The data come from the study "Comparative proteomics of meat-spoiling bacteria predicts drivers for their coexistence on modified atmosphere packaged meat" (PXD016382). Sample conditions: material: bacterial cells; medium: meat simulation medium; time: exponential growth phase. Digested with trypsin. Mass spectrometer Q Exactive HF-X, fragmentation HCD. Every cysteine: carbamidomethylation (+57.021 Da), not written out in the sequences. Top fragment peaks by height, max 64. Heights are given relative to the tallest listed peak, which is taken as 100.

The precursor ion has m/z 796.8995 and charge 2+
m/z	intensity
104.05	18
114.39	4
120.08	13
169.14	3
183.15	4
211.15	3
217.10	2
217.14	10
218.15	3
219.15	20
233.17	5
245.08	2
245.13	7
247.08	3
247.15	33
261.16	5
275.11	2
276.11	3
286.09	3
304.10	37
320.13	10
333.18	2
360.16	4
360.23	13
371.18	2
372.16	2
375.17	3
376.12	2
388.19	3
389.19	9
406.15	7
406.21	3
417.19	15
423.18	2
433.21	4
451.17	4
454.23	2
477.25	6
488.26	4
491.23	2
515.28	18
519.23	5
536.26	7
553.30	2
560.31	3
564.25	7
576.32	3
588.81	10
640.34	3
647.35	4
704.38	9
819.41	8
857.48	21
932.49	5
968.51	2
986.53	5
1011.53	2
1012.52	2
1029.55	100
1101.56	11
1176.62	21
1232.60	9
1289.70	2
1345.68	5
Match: GDMLFPIDQVASSGR
Confidence: near certain
Mods: none; Elemental formula: C68H109N19O23S; Precursor mass error: +11.3 ppm; Intensity explained: 63%; Measured neutral mass: 1591.784 Da
Fragment annotation:
104.05	18	Imm-M
114.39	4	n/a
120.08	13	Imm-F
169.14	3	n/a
183.15	4	int. PI-CO
211.15	3	int. PI
217.10	2	n/a
217.14	10	int. ML-CO
218.15	3	n/a
219.15	20	n/a
233.17	5	int. LF-CO
245.08	2	n/a
245.13	7	int. ML
247.08	3	n/a
247.15	33	n/a
261.16	5	int. LF
275.11	2	n/a
276.11	3	a3
286.09	3	b3-H2O
304.10	37	b3
320.13	10	n/a
333.18	2	n/a
360.16	4	int. DML
360.23	13	n/a
371.18	2	n/a
372.16	2	n/a
375.17	3	n/a
376.12	2	n/a
388.19	3	n/a
389.19	9	a4
406.15	7	n/a
406.21	3	y4
417.19	15	b4
423.18	2	n/a
433.21	4	n/a
451.17	4	n/a
454.23	2	int. PIDQ
477.25	6	y5
488.26	4	n/a
491.23	2	n/a
515.28	18	y10 2+
519.23	5	n/a
536.26	7	a5
553.30	2	int. PIDQV
560.31	3	n/a
564.25	7	b5
576.32	3	y6
588.81	10	y11 2+
640.34	3	n/a
647.35	4	n/a
704.38	9	y7
819.41	8	y8
857.48	21	n/a
932.49	5	y9
968.51	2	n/a
986.53	5	n/a
1011.53	2	y10-H2O
1012.52	2	y10-NH3
1029.55	100	y10
1101.56	11	n/a
1176.62	21	y11
1232.60	9	n/a
1289.70	2	y12
1345.68	5	n/a